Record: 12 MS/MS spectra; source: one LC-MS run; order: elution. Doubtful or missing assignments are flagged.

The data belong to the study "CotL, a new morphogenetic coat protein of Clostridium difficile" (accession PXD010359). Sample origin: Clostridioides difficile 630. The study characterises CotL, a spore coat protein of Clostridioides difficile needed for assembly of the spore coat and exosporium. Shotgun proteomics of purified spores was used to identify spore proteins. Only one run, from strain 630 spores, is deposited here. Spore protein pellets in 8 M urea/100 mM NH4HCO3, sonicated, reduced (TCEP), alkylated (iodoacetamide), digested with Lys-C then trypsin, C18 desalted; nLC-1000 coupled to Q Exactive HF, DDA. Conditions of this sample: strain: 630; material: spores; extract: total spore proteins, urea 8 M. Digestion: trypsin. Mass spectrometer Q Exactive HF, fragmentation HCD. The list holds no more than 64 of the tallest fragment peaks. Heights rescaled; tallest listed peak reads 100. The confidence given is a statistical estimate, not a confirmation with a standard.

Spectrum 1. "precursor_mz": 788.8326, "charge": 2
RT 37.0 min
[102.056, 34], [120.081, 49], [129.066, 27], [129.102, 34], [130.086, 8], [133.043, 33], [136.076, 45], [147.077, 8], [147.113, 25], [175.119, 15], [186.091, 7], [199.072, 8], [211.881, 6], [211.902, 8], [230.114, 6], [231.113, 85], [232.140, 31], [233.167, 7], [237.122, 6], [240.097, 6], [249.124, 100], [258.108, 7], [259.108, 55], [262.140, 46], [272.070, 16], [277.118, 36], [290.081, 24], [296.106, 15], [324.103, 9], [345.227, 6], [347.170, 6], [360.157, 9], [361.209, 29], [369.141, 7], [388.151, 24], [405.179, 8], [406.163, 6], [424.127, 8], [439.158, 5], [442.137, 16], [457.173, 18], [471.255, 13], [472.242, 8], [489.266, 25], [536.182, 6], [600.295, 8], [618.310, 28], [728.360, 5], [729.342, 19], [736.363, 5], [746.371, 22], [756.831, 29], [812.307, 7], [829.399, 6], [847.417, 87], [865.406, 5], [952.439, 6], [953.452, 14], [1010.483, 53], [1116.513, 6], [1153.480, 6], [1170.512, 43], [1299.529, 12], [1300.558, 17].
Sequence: EFEC[+57.0215]YTQEQVDK selected as M+1, 99%
Chemical formula: C67H98N16O26S
Monoisotopic mass: 1574.6559 Da
Backbone bonds with an ion: 10 of 11
Order not shown by the fragments: E1-F2
Assignments:
249.124: a2
847.417: y7
259.108: b2-H2O
1010.483: y8
120.081: immonium F
262.140: y2
136.076: immonium Y
1170.512: y9
277.118: b2
102.056: a1
129.102: y1-H2O
133.043: immonium C(cam)
361.209: y3
618.310: y5
147.113: y1
489.266: y4
290.081: int EC[+57.0215]
388.151: b3-H2O
746.371: y6
729.342: y6-NH3
272.070: int EC[+57.0215]-H2O
296.106: int C[+57.0215]Y-CO
471.255: y4-H2O
324.103: int C[+57.0215]Y
130.086: y1-NH3
472.242: y4-NH3
600.295: y5-H2O
258.108: int QE
829.399: y7-H2O
230.114: int TQ
240.097: int QE-H2O
1153.480: y9-NH3
406.163: b3
728.360: y6-H2O

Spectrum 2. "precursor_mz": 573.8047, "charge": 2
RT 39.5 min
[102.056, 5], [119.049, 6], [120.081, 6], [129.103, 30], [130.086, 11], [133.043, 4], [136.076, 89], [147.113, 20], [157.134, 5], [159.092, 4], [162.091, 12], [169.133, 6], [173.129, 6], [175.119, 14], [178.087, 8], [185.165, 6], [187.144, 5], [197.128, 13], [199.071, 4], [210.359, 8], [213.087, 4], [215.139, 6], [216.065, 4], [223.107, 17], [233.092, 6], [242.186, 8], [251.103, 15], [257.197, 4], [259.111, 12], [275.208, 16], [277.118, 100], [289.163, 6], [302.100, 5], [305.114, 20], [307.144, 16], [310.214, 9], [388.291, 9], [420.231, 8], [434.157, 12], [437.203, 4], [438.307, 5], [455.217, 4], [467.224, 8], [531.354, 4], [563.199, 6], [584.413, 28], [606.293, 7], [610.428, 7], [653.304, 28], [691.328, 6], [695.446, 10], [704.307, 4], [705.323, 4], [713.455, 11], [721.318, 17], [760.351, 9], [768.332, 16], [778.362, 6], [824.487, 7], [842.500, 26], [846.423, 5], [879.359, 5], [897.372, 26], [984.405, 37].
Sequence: [+26.0157]-DYEEPVIKK, 80%
Assignments:
277.118: a2
136.076: immonium Y
129.103: y1-H2O
584.413: y5
842.500: y7
305.114: b2
147.113: y1
275.208: y2
197.128: int PV
434.157: b3
713.455: y6
130.086: y1-NH3
695.446: y6-H2O
310.214: int PVI
388.291: y3
242.186: int IK
824.487: y7-H2O
563.199: b4
169.133: int PV-CO
438.307: int PVIK
102.056: immonium E
455.217: int EEPV
257.197: y2-H2O

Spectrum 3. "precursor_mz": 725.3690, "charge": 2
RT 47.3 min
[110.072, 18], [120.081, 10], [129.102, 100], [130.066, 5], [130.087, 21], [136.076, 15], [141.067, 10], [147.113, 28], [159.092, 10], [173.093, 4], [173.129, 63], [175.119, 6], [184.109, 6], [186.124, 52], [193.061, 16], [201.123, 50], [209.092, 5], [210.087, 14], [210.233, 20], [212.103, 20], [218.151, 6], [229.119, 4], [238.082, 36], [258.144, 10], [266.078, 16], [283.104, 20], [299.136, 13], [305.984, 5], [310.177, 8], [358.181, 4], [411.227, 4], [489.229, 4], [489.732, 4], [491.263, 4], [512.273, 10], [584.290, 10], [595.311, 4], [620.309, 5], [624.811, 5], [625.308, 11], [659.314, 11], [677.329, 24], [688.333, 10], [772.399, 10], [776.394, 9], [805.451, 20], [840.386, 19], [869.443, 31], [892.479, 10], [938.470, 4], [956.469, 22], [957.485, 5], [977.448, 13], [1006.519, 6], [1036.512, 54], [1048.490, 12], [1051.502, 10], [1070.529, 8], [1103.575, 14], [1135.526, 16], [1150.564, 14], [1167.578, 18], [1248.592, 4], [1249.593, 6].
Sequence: SILSAHYGGTWEK selected as M+1, 90%
Chemical formula: C66H97N17O20
Monoisotopic mass: 1447.7096 Da
Backbone bonds with an ion: 8 of 12
Order not shown by the fragments: S1-I2, G9-E12
Assignments:
129.102: y1-H2O
173.129: a2
201.123: b2
147.113: y1
677.329: y6
130.087: y1-NH3
840.386: y7
110.072: immonium H
1135.526: y10
136.076: immonium Y
977.448: y8
1048.490: y9
659.314: y6-H2O
625.308: y11^2 M+1
258.144: y2-H2O
772.399: b7
159.092: immonium W
1249.593: y11 M+1
624.811: y11^2
620.309: y5
489.732: y8^2 M+1
489.229: y8^2
1248.592: y11

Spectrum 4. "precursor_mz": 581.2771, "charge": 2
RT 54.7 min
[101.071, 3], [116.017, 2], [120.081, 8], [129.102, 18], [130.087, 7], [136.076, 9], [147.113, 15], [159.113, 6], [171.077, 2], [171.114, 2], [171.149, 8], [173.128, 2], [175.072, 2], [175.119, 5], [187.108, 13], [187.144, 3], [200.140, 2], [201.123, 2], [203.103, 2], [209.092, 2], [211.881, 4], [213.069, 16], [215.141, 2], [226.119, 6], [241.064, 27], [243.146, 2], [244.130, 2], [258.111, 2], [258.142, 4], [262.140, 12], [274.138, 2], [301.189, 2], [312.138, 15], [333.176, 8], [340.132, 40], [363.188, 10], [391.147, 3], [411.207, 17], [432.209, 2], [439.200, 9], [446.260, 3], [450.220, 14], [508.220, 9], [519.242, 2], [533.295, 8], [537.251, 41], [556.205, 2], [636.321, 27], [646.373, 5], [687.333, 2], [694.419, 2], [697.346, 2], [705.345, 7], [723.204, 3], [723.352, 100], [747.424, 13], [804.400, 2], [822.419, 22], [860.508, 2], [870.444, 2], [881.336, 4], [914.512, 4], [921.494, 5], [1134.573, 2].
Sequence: C[+39.9949]PVVSVSSTDK, 75%
Assignments:
723.352: y7
537.251: y5
340.132: b3
636.321: y6
241.064: b2
822.419: y8
129.102: y1-H2O
411.207: a4
213.069: a2
312.138: a3
147.113: y1
450.220: y4
187.108: int VS
262.140: y2
363.188: y3
508.220: b5-H2O
439.200: b4
130.087: y1-NH3
705.345: y7-H2O
159.113: int VS-CO
921.494: y9
391.147: int SSTD
274.138: int SVS
175.072: int SS
432.209: y4-H2O
519.242: y5-H2O
244.130: y2-H2O
116.017: a1

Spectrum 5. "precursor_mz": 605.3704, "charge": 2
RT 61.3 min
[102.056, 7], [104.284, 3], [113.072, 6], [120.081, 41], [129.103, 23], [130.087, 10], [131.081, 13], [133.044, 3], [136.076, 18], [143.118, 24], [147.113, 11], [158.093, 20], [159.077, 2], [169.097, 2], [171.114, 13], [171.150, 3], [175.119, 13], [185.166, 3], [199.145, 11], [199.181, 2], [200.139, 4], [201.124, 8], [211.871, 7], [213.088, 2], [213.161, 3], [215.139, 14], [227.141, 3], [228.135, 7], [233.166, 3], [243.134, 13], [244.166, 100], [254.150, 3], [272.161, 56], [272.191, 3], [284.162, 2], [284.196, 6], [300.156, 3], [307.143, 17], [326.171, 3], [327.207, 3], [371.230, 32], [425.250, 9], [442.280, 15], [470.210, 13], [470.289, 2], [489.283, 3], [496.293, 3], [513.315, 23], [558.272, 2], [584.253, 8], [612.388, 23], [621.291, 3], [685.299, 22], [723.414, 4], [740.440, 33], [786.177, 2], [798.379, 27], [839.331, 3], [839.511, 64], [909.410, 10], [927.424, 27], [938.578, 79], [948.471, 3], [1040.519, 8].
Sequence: [+57.0215]-TIVVQVAPAVR, 70%
Assignments:
244.166: a2
938.578: y9
839.511: y8
272.161: b2
740.440: y7
371.230: b3
143.118: int VA-CO
612.388: y6
513.315: y5
158.093: y1-NH3
442.280: y4
131.081: a1
175.119: y1
171.114: int VA
199.145: int VV
425.250: y4-NH3
228.135: int VQ
200.139: int VQ-CO
723.414: y7-NH3
185.166: int IV-CO
496.293: y5-NH3
254.150: b2-H2O
171.150: int VV-CO
213.161: int IV
169.097: int AP
159.077: b1

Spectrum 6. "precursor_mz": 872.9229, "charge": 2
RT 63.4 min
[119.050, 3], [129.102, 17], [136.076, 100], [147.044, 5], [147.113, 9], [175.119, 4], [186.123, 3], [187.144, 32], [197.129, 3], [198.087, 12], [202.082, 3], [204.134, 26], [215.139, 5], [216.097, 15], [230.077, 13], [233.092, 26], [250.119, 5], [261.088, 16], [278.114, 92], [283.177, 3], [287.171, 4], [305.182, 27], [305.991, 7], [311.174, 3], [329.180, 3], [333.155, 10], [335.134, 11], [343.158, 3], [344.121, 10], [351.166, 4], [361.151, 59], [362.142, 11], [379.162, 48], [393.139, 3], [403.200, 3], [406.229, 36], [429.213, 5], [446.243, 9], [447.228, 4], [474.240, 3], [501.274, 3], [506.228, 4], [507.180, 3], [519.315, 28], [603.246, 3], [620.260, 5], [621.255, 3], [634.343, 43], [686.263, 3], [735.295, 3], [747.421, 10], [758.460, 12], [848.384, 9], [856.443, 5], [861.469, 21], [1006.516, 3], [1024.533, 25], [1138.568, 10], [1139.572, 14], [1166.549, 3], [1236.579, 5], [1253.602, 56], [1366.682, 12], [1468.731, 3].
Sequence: YNTLNN[+0.9840]YNIDLTTGK, 65%; YNTLN[+0.9840]NYNIDLTTGK, 35%
Assignments for the leading candidate:
136.076: immonium Y
278.114: b2
361.151: b3-H2O
1253.602: y11
379.162: b3
634.343: y6
406.229: y4
187.144: int TL-CO
519.315: y5
305.182: y3
204.134: y2
1024.533: y9
861.469: y8
129.102: y1-H2O
261.088: b2-NH3
216.097: int NT
230.077: int NN[+0.9840]
1366.682: y12
198.087: int NT-H2O
747.421: y7
147.113: y1
250.119: a2
1236.579: y11-NH3
215.139: int TL
351.166: a3
287.171: y3-H2O
506.228: int LNN[+0.9840]Y
329.180: int NTL
1006.516: y9-H2O
197.129: int TL-H2O
202.082: int NN[+0.9840]-CO
311.174: int NTL-H2O
474.240: b4-H2O
393.139: int NN[+0.9840]Y
186.123: y2-H2O

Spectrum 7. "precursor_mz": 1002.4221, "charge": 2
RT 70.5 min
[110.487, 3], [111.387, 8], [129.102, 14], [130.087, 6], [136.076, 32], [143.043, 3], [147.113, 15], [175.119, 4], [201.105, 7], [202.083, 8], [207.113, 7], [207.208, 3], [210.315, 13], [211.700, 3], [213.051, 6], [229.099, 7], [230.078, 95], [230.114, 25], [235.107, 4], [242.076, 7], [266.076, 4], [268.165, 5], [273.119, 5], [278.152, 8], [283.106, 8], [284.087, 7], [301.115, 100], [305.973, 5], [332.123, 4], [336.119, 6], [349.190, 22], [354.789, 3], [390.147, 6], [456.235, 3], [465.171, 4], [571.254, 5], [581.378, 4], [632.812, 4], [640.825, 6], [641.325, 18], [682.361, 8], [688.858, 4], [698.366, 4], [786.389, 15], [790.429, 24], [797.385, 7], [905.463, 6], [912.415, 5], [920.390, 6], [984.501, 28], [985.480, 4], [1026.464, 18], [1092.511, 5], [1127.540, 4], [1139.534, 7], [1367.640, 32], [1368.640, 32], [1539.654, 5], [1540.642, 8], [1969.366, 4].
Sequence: NDAYGDPMLNDDYAVAMK selected as M+1, 90%
Chemical formula: C85H127N21O31S2
Monoisotopic mass: 2001.8448 Da
Backbone bonds with an ion: 11 of 17
Order not shown by the fragments: N1-D2, Y4-D6, P7-M8, Y13-V15
Assignments:
301.115: b3
230.078: b2
136.076: immonium Y
1368.640: y12 M+1
1367.640: y12
349.190: y3
1026.464: y9
147.113: y1
129.102: y1-H2O
278.152: y2
283.106: b3-H2O
682.361: y6
202.083: a2
201.105: int PM-CO
229.099: int PM
284.087: b3-NH3
797.385: y7
1139.534: y10
207.113: int AY-CO
336.119: int YGD
130.087: y1-NH3
213.051: b2-NH3
571.254: int PMLND
273.119: a3
912.415: y8
235.107: int AY

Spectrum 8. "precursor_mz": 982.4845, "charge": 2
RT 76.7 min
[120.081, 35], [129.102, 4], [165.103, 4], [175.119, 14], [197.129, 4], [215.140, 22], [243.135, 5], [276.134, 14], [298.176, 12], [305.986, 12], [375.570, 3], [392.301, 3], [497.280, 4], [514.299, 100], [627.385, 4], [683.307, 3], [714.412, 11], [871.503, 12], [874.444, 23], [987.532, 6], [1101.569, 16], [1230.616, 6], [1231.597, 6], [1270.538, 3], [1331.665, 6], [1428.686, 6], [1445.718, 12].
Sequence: EIFQNTENLC[+57.0215]SIPLER selected as M+1, 99%
Chemical formula: C84H135N23O29S
Monoisotopic mass: 1961.9517 Da
Backbone bonds with an ion: 11 of 15
Order not shown by the fragments: E1-I2, F3-Q4, P13-E15
Assignments:
514.299: y4
120.081: immonium F
874.444: y7
215.140: a2
1101.569: y9
175.119: y1
276.134: int FQ
298.176: int SIP
1445.718: y12
714.412: y6
987.532: y8
1331.665: y11
1428.686: y12-NH3
1230.616: y10
243.135: b2
627.385: y5

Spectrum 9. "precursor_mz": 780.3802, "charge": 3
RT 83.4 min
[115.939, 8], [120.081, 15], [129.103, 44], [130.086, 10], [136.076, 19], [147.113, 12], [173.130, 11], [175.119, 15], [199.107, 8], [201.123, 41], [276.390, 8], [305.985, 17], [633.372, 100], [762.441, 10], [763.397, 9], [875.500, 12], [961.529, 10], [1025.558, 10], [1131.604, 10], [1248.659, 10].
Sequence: KASIIEEDDDESMEIPTFLR selected as M+1, 60%
Assignments:
633.372: y5
175.119: y1
120.081: immonium F
875.500: y7

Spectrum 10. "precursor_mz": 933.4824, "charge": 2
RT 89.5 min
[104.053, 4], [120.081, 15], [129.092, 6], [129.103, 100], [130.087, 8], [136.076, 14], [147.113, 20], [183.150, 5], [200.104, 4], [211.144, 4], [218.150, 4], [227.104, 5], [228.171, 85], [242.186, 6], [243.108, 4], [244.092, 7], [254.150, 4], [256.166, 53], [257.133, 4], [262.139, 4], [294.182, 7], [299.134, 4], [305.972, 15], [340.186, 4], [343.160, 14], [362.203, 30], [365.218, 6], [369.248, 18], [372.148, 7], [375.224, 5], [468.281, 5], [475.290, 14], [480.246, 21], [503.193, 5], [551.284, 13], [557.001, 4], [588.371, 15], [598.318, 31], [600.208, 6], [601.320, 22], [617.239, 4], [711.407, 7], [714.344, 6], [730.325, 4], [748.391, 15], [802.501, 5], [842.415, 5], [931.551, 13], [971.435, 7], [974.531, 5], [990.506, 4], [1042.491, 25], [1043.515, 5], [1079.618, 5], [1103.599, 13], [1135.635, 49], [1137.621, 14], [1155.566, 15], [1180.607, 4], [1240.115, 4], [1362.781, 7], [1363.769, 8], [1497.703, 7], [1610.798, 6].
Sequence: MN[+0.9840]GAQNIGFETILISGAK selected as M+1, 85%
Chemical formula: C81H133N21O27S
Monoisotopic mass: 1863.9400 Da
Backbone bonds with an ion: 10 of 17
Order not shown by the fragments: M1-Q5, G8-F9, T11-I12, S15-G16
Assignments:
129.103: y1-H2O
1135.635: y11
362.203: y4
147.113: y1
588.371: y6
120.081: immonium F
475.290: y5
931.551: y9
130.087: y1-NH3
1362.781: y13
244.092: int N[+0.9840]GA
600.208: b6-NH3
802.501: y8
503.193: b5
617.239: b6
104.053: immonium M
730.325: b7
218.150: y2

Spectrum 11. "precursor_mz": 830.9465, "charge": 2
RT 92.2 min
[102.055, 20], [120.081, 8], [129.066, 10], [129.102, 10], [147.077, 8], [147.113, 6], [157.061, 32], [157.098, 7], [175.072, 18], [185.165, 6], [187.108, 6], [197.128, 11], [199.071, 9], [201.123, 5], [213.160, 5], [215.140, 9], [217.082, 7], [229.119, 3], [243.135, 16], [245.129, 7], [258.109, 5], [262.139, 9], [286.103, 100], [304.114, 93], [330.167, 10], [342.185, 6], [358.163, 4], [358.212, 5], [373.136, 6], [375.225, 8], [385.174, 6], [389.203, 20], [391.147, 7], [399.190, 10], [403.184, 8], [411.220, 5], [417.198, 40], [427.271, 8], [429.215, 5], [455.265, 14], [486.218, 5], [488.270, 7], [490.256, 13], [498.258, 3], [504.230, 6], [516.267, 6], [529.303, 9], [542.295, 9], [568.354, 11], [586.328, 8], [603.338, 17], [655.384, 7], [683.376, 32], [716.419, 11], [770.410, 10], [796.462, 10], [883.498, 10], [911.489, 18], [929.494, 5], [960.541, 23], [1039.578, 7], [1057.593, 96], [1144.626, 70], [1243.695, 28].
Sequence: SSEIVSPPFILDIDK selected as M+1, 99%
Chemical formula: C76H122N16O25
Monoisotopic mass: 1658.8767 Da
Backbone bonds with an ion: 12 of 14
Order not shown by the fragments: P8-F9
Assignments:
286.103: b3-H2O
1057.593: y9
304.114: b3
1144.626: y10
417.198: b4
157.061: b2-H2O
683.376: int PPFILD
1243.695: y11
960.541: y8
102.055: immonium E
389.203: a4
175.072: b2
603.338: y5
243.135: int EI
455.265: int PPFI
490.256: y4
568.354: int PPFIL
716.419: y6
399.190: b4-H2O
330.167: int SEI
129.102: y1-H2O
529.303: y9^2
215.140: int EI-CO
262.139: y2
199.071: int SE-H2O
147.077: a2
120.081: immonium F
586.328: int PFILD
375.225: y3
217.082: int SE
488.270: a5
1039.578: y9-H2O
245.129: int PF
147.113: y1
187.108: int VS
516.267: b5
185.165: int IV-CO
213.160: int IV
429.215: int SPPF
201.123: int LD-CO
358.212: int PFI
229.119: int LD
498.258: b5-H2O

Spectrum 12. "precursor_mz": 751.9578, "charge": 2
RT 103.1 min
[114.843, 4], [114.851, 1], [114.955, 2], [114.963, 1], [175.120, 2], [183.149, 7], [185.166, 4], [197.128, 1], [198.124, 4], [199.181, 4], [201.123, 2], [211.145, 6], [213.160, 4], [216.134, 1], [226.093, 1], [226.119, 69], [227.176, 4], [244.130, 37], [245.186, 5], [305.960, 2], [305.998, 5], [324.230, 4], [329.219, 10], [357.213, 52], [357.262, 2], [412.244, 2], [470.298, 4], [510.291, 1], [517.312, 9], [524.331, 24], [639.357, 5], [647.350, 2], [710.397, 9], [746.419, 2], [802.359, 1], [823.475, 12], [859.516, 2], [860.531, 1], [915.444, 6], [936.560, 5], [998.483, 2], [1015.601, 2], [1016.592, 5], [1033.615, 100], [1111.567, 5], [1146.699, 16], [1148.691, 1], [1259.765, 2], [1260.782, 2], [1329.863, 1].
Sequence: [+43.0058]-SIILPLLADHVLR, 85%
Chemical formula: C69H119N19O18
Monoisotopic mass: 1501.8980 Da
Precursor mass error: +2.0 ppm
Backbone bonds with an ion: 9 of 12
Order not shown by the fragments: S1-I2, H10-L12
Assignments:
1033.615: y9
226.119: b2-H2O
357.213: b3
244.130: b2
524.331: y4
1146.699: y10
823.475: y7
329.219: a3
517.312: y9^2
710.397: y6
183.149: int LP-CO
211.145: int LP
936.560: y8
639.357: y5
1016.592: y9-NH3
324.230: int ILP
227.176: int II
199.181: int II-CO
470.298: b4
213.160: int VL
185.166: int VL-CO
175.120: y1
1015.601: y9-H2O
412.244: y7^2
647.350: int PLLADH
510.291: int PLLAD
216.134: a2